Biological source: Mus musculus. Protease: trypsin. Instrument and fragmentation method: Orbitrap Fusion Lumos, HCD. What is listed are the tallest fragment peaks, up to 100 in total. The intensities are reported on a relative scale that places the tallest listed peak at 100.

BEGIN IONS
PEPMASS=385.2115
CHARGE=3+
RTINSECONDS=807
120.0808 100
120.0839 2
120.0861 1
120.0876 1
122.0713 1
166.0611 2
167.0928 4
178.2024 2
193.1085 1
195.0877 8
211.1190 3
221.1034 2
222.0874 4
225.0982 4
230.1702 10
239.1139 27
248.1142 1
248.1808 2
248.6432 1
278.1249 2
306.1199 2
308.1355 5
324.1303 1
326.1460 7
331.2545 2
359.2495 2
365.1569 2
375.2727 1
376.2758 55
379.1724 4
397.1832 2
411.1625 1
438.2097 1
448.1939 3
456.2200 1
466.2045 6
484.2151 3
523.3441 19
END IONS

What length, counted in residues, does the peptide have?
It has 8 residues.

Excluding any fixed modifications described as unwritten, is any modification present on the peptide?
Yes, specifically a TMT 6/10/11-plex tag on K8.

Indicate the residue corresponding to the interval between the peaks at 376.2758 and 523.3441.
Difference 147.0683, in line with phenylalanine (F) (residue mass 147.0684).

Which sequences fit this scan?
THSASFFK[TMT6plex] (prob. 0.99)

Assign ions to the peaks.
120.0808: immonium F, 211.1190: a2+, 221.1034: b2-H2O+, 225.0982: internal-HS, 230.1702: tag ion, 239.1139: b2+, 308.1355: b3-H2O+, 326.1460: b3+, 359.2495: y1-NH3+, 376.2758: y1+, 379.1724: b4-H2O+, 397.1832: b4+, 456.2200: a5+, 466.2045: b5-H2O+, 484.2151: b5+, 523.3441: y2+

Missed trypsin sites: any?
Count: 0.